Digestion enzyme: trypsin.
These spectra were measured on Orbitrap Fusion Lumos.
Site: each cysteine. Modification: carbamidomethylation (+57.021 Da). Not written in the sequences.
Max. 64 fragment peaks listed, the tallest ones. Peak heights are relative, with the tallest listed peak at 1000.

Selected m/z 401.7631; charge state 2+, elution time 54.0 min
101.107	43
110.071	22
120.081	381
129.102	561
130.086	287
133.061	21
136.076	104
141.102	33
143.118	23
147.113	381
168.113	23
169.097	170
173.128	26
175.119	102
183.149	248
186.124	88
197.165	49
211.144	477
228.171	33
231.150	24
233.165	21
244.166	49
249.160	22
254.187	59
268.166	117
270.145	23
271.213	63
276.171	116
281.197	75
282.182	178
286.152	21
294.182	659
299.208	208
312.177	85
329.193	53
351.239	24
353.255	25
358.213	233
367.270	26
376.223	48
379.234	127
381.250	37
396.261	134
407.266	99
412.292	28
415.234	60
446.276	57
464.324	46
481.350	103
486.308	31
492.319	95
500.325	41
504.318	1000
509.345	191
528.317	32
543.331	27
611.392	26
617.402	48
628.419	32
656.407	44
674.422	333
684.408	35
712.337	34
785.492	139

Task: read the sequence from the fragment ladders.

The precursor's neutral mass is 801.512 Da, given m/z 401.7631 and charge 2+.

y-ion ladder, read starting at the C-terminus, from H2O plus a proton (19.018):
y1 147.113: +128.095 = K
y2 294.182: +147.069 = F
y3 407.266: +113.084 = L/I
y4 504.318: +97.052 = P
y5 617.402: +113.084 = L/I
y6 674.422: +57.020 = G
MH+ exceeds the last y ion by 128.10, corresponding to K

The b series is read from the N-terminus and starts from a proton (1.007):
b2 186.124: +185.117 = possibly G + K
b3 299.208: +113.084 = L/I
b4 396.261: +97.053 = P
b5 509.345: +113.084 = L/I
b6 656.407: +147.062 = F
MH+ - H2O - last b ion: 128.10 = K

With a calculated mass of 801.511 Da, KGIPLFK is the matched peptide. The mass differences alone cannot distinguish L from I.

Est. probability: 99%
Matched peaks: 101.107 (a1), 120.081 (immonium F), 129.102 (y1-H2O), 130.086 (y1-NH3), 147.113 (y1), 168.113 (b2-H2O), 169.097 (b2-NH3), 183.149 (int. IP-CO), 186.124 (b2), 211.144 (int. IP), 268.166 (int. GIP), 271.213 (a3), 276.171 (y2-H2O), 281.197 (b3-H2O), 282.182 (b3-NH3), 294.182 (y2), 299.208 (b3), 358.213 (int. PLF), 379.234 (b4-NH3), 381.250 (int. GIPL), 396.261 (b4), 407.266 (y3), 481.350 (a5), 486.308 (y4-H2O), 492.319 (b5-NH3), 504.318 (y4), 509.345 (b5), 617.402 (y5), 628.419 (a6), 656.407 (b6), 674.422 (y6)